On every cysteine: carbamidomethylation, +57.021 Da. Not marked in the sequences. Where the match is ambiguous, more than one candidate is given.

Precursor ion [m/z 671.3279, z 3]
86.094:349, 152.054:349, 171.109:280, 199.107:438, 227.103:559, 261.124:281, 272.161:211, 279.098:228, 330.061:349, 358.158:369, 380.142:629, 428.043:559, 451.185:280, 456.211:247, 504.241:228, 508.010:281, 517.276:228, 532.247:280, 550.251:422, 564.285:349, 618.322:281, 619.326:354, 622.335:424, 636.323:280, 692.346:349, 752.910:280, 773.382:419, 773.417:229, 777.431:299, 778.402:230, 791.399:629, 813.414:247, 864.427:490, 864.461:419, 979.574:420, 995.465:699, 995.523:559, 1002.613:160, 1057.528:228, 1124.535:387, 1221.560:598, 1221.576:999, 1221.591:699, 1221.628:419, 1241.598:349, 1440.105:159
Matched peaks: 619.326 y5 | 864.427 y8 | 995.465 y9 | 1124.535 y10 | 1221.560 y11 | 272.161 b3 | 550.251 b5 | 791.399 b7 | 532.247 b5-H2O | 773.382 b7-H2O | 380.142 int TYD | 86.094 immonium L/I
Best match: VATYDLQPEMSSAELTEK
Confidence: 90%
PTMs: none
Elemental formula: C86H138N20O33S
Theoretical neutral mass: 2010.9456 Da
Error: +8.1 ppm
Bonds covered: 7 of 17
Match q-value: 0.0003
Protein: 2,3-bisphosphoglycerate-independent phosphoglycerate mutase (gpmI, Q8XDE9)
Location: 365-382
Organism: Escherichia coli
Precursor neutral mass: 2010.962 Da

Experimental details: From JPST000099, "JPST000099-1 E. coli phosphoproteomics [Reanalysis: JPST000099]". Sampled organism(s): Escherichia coli. Experimental condition: extract: phosphopeptide enrichment. The protease here was trypsin. Spectra were acquired on TripleTOF 5600.